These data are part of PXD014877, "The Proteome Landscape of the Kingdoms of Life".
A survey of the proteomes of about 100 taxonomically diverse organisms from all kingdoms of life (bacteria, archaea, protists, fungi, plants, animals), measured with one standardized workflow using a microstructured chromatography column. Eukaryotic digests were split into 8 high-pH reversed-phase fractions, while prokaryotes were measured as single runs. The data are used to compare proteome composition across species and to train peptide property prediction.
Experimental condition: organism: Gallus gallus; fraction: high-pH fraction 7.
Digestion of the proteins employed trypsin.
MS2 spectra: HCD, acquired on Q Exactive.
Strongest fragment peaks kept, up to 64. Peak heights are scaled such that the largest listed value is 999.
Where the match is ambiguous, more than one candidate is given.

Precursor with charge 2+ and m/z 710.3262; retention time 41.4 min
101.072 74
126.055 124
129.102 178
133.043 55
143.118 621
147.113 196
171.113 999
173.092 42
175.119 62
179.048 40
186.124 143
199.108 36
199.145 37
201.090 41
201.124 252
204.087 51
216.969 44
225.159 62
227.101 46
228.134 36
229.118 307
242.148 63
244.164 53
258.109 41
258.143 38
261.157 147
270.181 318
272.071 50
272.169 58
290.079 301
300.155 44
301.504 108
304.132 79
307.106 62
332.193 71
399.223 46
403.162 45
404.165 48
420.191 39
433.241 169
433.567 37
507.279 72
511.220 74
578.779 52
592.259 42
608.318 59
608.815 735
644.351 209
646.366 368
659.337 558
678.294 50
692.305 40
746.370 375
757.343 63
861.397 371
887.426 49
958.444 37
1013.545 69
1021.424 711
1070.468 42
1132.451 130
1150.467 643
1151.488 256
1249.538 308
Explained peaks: 147.113 -> y1; 261.157 -> y2; 332.193 -> y3; 433.241 -> y4; 659.337 -> y6; 746.370 -> y7; 861.397 -> y8; 1021.424 -> y9; 511.220 -> y9++; 1150.467 -> y10; 1249.538 -> y11; 171.113 -> b2; 270.181 -> b3; 399.223 -> b4; 129.102 -> y1-H2O; 1132.451 -> y10-H2O; 143.118 -> a2; 173.092 -> int. TA; 199.108 -> int. PE-CO; 199.145 -> int. VV; 201.124 -> int. VE-CO; 227.101 -> int. PE; 229.118 -> int. VE; 272.071 -> int. EC[+57.0215]-H2O; 290.079 -> int. EC[+57.0215]; 133.043 -> immonium C(cam)
Best hit: AVVEC[+57.0215]DSPETANK
How sure: very high
PTMs: carbamidomethylation on C5
Formula: C57H94N16O24S
Theoretical neutral mass: 1418.6348 Da
Precursor mass error: +2.2 ppm
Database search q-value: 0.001
Observed mass: 1418.638 Da
Termini: one end was not made by the enzyme
Residues the ladder does not order: A1-V2, P8-E9